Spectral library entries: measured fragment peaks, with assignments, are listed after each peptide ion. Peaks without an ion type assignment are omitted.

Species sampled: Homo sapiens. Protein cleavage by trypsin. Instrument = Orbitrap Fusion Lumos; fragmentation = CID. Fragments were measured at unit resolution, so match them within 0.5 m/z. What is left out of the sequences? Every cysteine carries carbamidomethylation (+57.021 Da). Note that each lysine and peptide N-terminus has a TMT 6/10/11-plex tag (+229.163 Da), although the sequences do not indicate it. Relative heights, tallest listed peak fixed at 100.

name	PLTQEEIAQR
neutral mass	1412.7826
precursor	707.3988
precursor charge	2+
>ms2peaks
286.2 6 y2-17, 357.2 6 y3-17, 374.2 7 y3, 412.3 16 a2, 440.4 25 b2, 487.4 62 y4, 541.4 19 b3, 616.4 38 y5,
651.3 6 b4-18, 669.4 22 b4, 698.6 61 prec-18(2+), 745.5 15 y6, 798.5 45 b5, 873.5 22 y7, 899.6 8 a6, 927.6 100 b6,
974.6 46 y8, 1040.7 49 b7, 1087.6 16 y9, 1111.7 40 b8, 1239.7 32 b9
Confidence: 99%